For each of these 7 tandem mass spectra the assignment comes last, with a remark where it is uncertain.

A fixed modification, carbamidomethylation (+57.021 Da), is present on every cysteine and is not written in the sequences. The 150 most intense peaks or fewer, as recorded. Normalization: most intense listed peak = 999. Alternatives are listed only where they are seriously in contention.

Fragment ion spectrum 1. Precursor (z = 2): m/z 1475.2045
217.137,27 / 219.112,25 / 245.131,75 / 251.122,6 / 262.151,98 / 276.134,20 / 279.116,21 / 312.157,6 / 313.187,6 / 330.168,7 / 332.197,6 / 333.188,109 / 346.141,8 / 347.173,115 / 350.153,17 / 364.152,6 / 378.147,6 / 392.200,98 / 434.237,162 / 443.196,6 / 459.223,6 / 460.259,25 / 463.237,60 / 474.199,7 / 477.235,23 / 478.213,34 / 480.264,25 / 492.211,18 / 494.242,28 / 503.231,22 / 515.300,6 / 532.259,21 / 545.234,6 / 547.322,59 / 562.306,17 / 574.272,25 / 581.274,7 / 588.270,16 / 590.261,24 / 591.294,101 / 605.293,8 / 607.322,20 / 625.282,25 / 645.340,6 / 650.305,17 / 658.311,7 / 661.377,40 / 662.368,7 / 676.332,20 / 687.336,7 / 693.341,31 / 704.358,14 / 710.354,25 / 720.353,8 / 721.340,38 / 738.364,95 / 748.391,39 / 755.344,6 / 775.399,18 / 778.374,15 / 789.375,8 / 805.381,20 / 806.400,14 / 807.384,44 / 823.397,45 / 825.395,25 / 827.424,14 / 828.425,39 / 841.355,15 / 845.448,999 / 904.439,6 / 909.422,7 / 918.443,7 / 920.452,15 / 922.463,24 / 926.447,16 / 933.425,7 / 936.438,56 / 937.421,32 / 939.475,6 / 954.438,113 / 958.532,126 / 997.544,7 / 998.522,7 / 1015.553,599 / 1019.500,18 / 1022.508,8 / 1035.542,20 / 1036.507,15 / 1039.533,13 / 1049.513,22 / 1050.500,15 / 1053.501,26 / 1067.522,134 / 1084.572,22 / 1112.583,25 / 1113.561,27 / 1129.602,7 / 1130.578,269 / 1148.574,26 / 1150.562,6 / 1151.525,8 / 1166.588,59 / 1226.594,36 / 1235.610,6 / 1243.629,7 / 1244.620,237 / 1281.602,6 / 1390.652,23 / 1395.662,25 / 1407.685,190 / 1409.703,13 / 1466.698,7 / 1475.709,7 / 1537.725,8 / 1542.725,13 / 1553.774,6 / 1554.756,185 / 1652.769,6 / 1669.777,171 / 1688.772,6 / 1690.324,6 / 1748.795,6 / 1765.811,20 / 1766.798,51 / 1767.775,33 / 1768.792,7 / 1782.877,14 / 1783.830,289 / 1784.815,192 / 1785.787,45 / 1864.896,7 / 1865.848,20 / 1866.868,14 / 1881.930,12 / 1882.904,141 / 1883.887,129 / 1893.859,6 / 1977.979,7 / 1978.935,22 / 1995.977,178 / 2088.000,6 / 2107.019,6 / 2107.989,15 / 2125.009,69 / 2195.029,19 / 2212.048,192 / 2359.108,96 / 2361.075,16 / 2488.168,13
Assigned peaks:
a(2) 217.137
int. FA 219.112
b(2) 245.131
int. MF-CO 251.122
y(2) 262.151
int. QF 276.134
int. MF 279.116
int. SEL-H2O 312.157
int. SEL 330.168
y(3) 333.188
int. FSE-H2O 346.141
int. FAQ 347.173
int. MFA 350.153
int. FSE 364.152
b(3) 392.200
y(4) 434.237
b(4) 463.237
int. FSEL 477.235
int. MFAQ 478.213
int. QFSE 492.211
int. FAQF 494.242
y(5) 547.322
b(5)-NH3 574.272
b(5) 591.294
b(6)-H2O 720.353
b(6)-NH3 721.340
b(6) 738.364
y(7) 748.391
b(7)-H2O 807.384
b(7) 825.395
y(8)-NH3 828.425
y(8) 845.448
a(8) 926.447
b(8) 954.438
y(9) 958.532
y(10)-H2O 997.544
y(10)-NH3 998.522
y(10) 1015.553
a(9) 1039.533
b(9)-H2O 1049.513
b(9)-NH3 1050.500
b(9) 1067.522
y(11)-NH3 1113.561
y(11) 1130.578
b(10)-H2O 1148.574
b(10) 1166.588
y(12) 1244.620
y(13)-NH3 1390.652
b(12) 1395.662
y(13) 1407.685
p-NH3++ 1466.698
y(14)-NH3 1537.725
b(13) 1542.725
y(14) 1554.756
y(15)-NH3 1652.769
y(15) 1669.777
b(14)-NH3 1688.772
y(16)-H2O 1765.811
y(16)-NH3 1766.798
y(16) 1783.830
y(17)-H2O 1864.896
y(17) 1882.904
y(18)-H2O 1977.979
y(18)-NH3 1978.935
y(18) 1995.977
y(19)-H2O 2107.019
y(19)-NH3 2107.989
y(19) 2125.009
y(20)-NH3 2195.029
y(20) 2212.048
y(21) 2359.108
Ranked matches:
  LMFAQFSELVNDFYNN[Deamidated]GLPSNLTASR (99%)
Precursor error: -2.4 ppm
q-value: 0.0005
Observed mass: 2948.394 Da

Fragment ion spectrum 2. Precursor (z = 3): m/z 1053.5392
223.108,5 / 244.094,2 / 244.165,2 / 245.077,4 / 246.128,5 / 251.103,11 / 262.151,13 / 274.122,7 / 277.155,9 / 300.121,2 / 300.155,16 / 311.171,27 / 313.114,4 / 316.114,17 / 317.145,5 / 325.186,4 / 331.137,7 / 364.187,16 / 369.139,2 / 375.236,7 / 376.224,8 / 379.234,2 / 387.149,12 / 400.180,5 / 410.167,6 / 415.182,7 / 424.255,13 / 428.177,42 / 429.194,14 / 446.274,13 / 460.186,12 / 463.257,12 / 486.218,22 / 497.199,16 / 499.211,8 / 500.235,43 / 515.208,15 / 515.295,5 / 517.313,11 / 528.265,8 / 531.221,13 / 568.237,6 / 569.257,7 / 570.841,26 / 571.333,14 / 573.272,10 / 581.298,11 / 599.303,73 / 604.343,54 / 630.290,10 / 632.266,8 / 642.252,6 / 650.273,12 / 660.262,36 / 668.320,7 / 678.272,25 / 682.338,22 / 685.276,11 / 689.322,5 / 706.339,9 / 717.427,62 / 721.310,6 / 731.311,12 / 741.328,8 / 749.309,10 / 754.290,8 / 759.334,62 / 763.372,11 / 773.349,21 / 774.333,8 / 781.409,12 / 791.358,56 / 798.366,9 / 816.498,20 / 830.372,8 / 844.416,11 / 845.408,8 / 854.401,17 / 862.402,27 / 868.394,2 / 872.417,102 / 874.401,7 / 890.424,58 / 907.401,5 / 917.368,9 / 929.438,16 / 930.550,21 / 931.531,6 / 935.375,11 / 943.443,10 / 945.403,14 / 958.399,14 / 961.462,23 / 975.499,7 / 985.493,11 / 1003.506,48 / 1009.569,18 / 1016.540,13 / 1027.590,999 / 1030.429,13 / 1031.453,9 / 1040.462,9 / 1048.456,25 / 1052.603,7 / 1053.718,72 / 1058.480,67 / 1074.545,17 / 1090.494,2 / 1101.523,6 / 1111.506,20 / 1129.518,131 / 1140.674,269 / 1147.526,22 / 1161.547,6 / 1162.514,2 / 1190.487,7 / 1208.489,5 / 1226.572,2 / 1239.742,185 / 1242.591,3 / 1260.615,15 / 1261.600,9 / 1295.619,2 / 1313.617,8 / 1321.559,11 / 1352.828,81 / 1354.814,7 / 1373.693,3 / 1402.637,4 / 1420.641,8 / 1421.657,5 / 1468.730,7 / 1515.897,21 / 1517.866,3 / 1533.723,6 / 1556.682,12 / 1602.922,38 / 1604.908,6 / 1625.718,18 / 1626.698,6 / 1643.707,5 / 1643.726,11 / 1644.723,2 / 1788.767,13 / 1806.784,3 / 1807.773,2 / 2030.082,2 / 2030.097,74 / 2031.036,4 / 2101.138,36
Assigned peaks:
int. SY-CO 223.108
int. N[Deamidated]Q 244.094
int. DE 245.077
int. CI-CO 246.128
int. SY 251.103
y(2) 262.151
int. CI 274.122
int. YL 277.155
int. PSN[Deamidated] 300.121
b(3) 300.155
int. PNV 311.171
int. ADE 316.114
int. IPN 325.186
int. SYL 364.187
y(3) 375.236
int. YLV 376.224
int. ADEA 387.149
int. DEAV 415.182
int. VIPN 424.255
int. PSN[Deamidated]Q 428.177
b(4) 429.194
y(4) 446.274
int. EAVC 460.186
int. SYLV 463.257
b(5) 500.235
int. PSN[Deamidated]QS 515.208
y(5) 517.313
y(11)++ 570.841
b(6)-H2O 581.298
b(6) 599.303
y(6) 604.343
int. PSN[Deamidated]QSY 678.272
y(7) 717.427
b(7)-H2O 741.328
b(7) 759.334
y(8) 816.498
b(8)-H2O 854.401
b(8) 872.417
b(9) 929.438
y(10)-H2O 1009.569
y(10) 1027.590
b(10)-H2O 1040.462
b(10) 1058.480
a(11) 1101.523
b(11)-H2O 1111.506
b(11) 1129.518
y(11) 1140.674
b(12) 1226.572
y(12) 1239.742
b(13) 1313.617
y(13) 1352.828
y(14) 1515.897
b(15) 1556.682
y(15) 1602.922
b(16)-H2O 1625.718
b(16)-NH3 1626.698
b(16) 1643.726
b(16) isotope 1644.723
b(17)-H2O 1788.767
b(17) 1806.784
b(17) isotope 1807.773
y(19) 2030.097
y(20) 2101.138
Ranked matches:
  LADEAVCIGEAPSN[Deamidated]QSYLVIPNVLSAAISR (70%)
  LADEAVCIGEAPSNQ[Deamidated]SYLVIPNVLSAAISR (25%)
Positional isomers that this scan does not fully resolve.
Observed mass: 3157.596 Da

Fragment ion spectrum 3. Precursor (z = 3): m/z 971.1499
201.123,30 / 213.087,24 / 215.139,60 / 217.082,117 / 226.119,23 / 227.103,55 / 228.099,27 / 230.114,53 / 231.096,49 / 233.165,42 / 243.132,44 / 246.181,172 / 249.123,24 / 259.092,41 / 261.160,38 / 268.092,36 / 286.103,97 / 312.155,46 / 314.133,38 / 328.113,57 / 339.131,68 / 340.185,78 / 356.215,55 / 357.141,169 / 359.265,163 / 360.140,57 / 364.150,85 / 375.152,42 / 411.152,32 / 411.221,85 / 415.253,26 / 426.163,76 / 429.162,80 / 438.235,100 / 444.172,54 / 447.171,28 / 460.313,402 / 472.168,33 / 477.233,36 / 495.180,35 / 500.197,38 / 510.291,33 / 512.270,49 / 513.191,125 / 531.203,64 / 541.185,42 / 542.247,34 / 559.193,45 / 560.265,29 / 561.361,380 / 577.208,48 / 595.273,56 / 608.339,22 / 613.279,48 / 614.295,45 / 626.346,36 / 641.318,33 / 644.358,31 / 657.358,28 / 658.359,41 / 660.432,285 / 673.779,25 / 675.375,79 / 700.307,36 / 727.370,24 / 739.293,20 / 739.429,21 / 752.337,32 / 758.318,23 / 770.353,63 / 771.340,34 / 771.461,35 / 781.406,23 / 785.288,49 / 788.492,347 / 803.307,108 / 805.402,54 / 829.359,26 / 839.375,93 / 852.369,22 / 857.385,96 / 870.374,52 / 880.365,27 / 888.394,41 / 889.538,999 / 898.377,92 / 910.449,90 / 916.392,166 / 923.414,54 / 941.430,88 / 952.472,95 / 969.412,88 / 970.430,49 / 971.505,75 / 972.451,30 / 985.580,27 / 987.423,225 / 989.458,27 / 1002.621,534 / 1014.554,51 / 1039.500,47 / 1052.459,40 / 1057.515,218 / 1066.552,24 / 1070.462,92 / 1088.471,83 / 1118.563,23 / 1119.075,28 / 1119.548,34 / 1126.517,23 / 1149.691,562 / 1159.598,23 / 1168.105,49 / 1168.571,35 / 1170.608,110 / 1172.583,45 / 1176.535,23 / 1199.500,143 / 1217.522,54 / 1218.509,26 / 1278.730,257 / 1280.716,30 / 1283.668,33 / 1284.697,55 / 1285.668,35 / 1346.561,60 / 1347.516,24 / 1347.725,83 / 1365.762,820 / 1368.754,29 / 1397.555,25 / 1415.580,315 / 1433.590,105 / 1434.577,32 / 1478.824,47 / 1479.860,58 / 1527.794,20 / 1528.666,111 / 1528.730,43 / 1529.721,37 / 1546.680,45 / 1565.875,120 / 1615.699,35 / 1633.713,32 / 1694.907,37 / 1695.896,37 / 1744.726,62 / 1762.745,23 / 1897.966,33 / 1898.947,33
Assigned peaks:
int. SI 201.123
int. S[Formyl]P 213.087
int. LT 215.139
b(2) 217.082
int. PE 227.103
int. TQ 230.114
int. TE 231.096
int. FL-CO 233.165
int. EL 243.132
y(2) 246.181
int. EE 259.092
int. FL 261.160
b(3)-H2O 286.103
int. PEL 340.185
b(4)-H2O 357.141
y(3) 359.265
int. TEE 360.140
int. SEF 364.150
b(4) 375.152
int. PELA 411.221
int. VTTL 415.253
int. SS[Formyl]PE 429.162
b(5)-H2O 444.172
int. TEES 447.171
y(4) 460.313
int. ISEF 477.233
int. PELAT 512.270
b(6)-H2O 559.193
y(5) 561.361
b(6) 577.208
int. PELATE 641.318
y(6) 660.432
y(7)-NH3 771.461
b(8)-H2O 785.288
y(7) 788.492
b(8) 803.307
a(9) 888.394
y(8) 889.538
b(9)-H2O 898.377
b(9) 916.392
b(10)-H2O 969.412
b(10) 987.423
y(9) 1002.621
b(11)-H2O 1070.462
b(11) 1088.471
y(10) 1149.691
y(21)-NH3++ 1159.598
y(21)++ 1168.105
b(12)-H2O 1199.500
b(12) 1217.522
y(11) 1278.730
b(13) 1346.561
y(12) 1365.762
b(14)-H2O 1415.580
b(14) 1433.590
b(15)-H2O 1528.666
b(15) 1546.680
y(14) 1565.875
b(16)-H2O 1615.699
b(16) 1633.713
y(15) 1694.907
y(15) isotope 1695.896
b(17)-H2O 1744.726
b(17) 1762.745
Ranked matches:
  ESSASS[Formyl]PELATEESISEFLTQVTTLVK (85%)
  ESSAS[Formyl]SPELATEESISEFLTQVTTLVK (5%)
Positional isomers that this scan does not fully resolve.
Precursor error: +1.5 ppm
Observed mass: 2910.428 Da

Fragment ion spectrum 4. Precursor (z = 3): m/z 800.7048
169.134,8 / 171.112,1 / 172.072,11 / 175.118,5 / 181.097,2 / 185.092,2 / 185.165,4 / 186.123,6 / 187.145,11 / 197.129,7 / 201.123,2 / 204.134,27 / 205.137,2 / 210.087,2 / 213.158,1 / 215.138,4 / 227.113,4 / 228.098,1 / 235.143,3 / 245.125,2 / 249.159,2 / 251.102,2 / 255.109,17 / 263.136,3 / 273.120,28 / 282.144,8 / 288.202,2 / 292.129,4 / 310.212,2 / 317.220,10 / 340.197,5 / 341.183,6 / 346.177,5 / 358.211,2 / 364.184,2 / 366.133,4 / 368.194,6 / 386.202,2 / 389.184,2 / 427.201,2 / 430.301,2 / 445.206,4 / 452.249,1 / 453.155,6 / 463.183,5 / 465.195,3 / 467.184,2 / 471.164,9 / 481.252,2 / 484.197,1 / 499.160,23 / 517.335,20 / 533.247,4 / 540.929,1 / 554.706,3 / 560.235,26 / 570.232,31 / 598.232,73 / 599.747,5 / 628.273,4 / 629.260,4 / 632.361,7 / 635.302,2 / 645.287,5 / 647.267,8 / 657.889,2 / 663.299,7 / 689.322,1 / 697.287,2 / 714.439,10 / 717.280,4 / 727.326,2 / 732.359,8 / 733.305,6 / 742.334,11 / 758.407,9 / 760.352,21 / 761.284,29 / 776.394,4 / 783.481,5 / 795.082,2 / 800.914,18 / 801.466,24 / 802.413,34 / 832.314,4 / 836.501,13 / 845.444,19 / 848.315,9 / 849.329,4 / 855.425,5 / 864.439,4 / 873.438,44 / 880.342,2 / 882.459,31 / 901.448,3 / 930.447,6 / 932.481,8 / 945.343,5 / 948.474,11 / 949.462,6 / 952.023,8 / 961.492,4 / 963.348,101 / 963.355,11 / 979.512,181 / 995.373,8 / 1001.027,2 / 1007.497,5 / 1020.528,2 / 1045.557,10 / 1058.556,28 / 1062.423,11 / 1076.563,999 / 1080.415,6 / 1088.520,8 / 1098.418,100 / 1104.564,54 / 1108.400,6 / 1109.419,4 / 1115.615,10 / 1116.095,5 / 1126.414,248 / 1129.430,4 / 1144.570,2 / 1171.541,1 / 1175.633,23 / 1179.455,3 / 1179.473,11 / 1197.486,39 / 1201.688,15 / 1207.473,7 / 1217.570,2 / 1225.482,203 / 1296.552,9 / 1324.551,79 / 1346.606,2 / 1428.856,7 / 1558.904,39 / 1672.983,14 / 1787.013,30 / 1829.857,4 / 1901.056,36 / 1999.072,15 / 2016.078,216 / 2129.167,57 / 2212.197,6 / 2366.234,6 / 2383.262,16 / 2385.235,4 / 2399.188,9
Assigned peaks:
int. VP-CO 169.134
int. LG 171.112
int. PS 185.092
y(2)-H2O 186.123
int. VP 197.129
int. SL 201.123
y(2) 204.134
y(2) isotope 205.137
int. YS 251.102
int. PPS 282.144
y(3) 317.220
y(4) 430.301
int. PPSY 445.206
int. PSYD 463.183
int. VYSD 465.195
a(4) 471.164
y(9)-H2O++ 481.252
b(4) 499.160
y(5) 517.335
b(9)-H2O++ 554.706
int. PPSYD 560.235
a(5) 570.232
b(5) 598.232
y(6) 632.361
int. PPSYDS 647.267
int. PSYDSL 663.299
y(8)-H2O 864.439
y(8) 882.459
b(8)-H2O 945.343
y(9)-H2O 961.492
b(8) 963.348
y(9) 979.512
y(10)-H2O 1058.556
y(10) 1076.563
a(9) 1098.418
b(9)-H2O 1108.400
b(9) 1126.414
y(11) 1175.633
a(10) 1197.486
b(10)-H2O 1207.473
b(10) 1225.482
a(11) 1296.552
b(11) 1324.551
Ranked matches:
  [Formyl]-MDSHVYSDYVVPPSYDSLLGK (45%)
  MDS[Formyl]HVYSDYVVPPSYDSLLGK (35%)
  other (20%)
Positional isomers that this scan does not fully resolve.
Observed mass: 2399.093 Da

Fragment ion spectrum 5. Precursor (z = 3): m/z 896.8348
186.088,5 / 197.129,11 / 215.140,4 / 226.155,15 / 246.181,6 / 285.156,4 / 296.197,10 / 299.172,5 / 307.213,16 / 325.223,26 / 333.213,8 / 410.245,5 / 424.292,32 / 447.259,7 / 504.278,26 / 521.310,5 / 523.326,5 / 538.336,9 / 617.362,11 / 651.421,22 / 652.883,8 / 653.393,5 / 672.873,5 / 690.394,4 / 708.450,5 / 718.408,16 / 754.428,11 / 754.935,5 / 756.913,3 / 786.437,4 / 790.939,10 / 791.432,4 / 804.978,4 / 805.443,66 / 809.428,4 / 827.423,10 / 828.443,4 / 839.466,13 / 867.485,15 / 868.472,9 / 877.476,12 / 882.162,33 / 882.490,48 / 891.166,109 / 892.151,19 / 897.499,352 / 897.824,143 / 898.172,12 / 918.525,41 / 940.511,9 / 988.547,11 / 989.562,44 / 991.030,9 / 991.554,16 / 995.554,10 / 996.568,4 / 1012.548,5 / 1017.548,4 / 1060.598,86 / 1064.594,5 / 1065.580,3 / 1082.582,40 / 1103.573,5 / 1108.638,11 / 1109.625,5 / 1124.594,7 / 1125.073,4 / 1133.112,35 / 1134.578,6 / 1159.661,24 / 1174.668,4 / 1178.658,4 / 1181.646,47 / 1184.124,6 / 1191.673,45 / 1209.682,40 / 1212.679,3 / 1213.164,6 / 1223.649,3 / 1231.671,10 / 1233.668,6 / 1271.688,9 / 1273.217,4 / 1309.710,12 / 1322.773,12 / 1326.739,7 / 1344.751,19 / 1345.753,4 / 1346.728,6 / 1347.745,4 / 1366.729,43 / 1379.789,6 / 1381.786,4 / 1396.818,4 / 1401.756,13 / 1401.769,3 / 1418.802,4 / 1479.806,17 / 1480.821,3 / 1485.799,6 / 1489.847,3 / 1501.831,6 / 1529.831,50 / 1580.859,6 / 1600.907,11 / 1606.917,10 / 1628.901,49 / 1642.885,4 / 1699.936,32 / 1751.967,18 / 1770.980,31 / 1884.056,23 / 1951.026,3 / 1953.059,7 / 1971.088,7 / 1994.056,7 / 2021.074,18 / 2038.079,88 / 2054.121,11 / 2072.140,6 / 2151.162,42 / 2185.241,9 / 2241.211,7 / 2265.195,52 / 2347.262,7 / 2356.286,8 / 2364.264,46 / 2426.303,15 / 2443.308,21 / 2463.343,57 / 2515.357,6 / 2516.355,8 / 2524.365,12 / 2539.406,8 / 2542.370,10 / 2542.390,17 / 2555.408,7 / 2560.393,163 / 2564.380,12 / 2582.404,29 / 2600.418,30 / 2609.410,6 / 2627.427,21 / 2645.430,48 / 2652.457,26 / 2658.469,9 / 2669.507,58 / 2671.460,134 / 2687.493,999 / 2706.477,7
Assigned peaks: none
Ranked matches: no peptide assigned
Observed mass: 2687.483 Da

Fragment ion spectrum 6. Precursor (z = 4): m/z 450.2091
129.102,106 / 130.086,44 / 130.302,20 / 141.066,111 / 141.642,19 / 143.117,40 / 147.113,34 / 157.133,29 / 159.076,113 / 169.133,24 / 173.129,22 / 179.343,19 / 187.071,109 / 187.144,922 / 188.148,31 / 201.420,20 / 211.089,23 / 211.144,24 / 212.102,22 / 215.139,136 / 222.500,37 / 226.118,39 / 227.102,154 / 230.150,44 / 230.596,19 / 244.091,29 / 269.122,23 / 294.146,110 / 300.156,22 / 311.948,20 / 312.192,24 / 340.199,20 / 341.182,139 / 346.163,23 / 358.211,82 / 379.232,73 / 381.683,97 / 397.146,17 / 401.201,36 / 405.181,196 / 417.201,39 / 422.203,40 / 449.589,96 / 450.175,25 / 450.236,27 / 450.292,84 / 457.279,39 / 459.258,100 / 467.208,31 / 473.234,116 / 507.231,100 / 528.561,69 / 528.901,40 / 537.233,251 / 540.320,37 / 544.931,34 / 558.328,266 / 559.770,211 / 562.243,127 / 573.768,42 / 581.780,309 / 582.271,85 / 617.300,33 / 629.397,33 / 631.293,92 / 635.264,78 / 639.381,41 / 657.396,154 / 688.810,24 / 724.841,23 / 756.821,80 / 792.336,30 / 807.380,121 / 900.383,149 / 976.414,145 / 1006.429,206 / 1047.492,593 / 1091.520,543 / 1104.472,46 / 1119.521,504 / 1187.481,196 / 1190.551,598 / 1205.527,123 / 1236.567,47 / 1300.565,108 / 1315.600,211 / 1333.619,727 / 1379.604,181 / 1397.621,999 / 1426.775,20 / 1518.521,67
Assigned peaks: none
Ranked matches: none found
Observed mass: 1796.807 Da

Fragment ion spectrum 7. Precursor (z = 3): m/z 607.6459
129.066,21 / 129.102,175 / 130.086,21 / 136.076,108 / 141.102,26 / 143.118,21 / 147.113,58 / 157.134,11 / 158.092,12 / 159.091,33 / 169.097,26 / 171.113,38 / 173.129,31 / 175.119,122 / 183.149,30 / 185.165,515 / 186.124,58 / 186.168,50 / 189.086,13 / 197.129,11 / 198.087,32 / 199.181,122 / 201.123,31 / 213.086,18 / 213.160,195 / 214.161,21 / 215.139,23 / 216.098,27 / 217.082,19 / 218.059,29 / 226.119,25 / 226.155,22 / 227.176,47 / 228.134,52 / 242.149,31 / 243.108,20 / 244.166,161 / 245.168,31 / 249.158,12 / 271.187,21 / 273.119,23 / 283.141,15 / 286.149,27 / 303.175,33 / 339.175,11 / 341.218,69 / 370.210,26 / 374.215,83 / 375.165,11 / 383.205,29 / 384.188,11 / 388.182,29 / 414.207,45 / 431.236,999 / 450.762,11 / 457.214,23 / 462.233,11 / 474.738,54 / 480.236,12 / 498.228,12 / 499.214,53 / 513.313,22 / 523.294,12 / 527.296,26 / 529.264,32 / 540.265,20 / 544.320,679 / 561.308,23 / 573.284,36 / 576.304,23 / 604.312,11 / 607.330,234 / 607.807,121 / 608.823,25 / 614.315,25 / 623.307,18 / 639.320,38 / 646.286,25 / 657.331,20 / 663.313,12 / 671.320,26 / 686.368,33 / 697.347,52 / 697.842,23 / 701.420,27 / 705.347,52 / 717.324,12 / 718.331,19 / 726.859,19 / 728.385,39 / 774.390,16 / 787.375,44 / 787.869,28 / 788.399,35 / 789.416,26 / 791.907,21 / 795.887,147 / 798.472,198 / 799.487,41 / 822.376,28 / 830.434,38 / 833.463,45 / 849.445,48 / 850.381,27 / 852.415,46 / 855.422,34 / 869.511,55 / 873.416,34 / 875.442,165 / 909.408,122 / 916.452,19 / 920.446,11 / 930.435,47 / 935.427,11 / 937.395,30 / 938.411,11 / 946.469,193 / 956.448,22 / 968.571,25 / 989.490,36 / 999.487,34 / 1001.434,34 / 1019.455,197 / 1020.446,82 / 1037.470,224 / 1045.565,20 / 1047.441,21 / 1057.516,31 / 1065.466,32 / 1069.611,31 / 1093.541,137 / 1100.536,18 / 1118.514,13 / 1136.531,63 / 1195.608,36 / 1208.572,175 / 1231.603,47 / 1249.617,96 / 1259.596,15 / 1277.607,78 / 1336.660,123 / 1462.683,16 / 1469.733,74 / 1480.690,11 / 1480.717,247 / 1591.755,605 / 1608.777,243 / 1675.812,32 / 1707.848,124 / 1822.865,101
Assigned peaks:
int. GA 129.066
int. LG-CO 143.118
y(1)-NH3 158.092
int. LG 171.113
y(1) 175.119
a(2) 185.165
int. GK 186.124
a(2) isotope 186.168
int. QS-H2O 198.087
b(2) 213.160
b(2) isotope 214.161
int. QS 216.098
int. VQ 228.134
int. LGA 242.149
int. QSG 273.119
y(2)-NH3 286.149
y(2) 303.175
b(3) 341.218
int. LGAQ 370.210
y(3) 374.215
int. SGKD 388.182
y(4)-NH3 414.207
y(4) 431.236
int. KDFA 462.233
y(5)-NH3 527.296
y(5) 544.320
y(13)++ 697.347
y(13)++ isotope 697.842
y(15)-H2O++ 795.887
y(8) 875.442
y(9) 946.469
y(10) 1093.541
y(11) 1208.572
a(12) 1249.617
b(12)-H2O 1259.596
b(12) 1277.607
y(12) 1336.660
y(14) 1480.717
y(15)-NH3 1591.755
y(15) 1608.777
y(16) 1707.848
Ranked matches:
  IVQSGKDFAD[Dehydrated]SFLGAQR (85%)
  IVQSGKDFADS[Dehydrated]FLGAQR (5%)
Positional isomers that this scan does not fully resolve.
Precursor error: -3.2 ppm
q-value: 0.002
Observed mass: 1819.916 Da

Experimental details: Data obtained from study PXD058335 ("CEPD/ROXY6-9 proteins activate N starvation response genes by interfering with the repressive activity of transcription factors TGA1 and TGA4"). Organism: Arabidopsis thaliana. Peptides were produced with trypsin as the protease. Data were collected on Q Exactive HF. These are deconvoluted peaks, so an ion of higher charge, the precursor included, can appear at its 1+ m/z.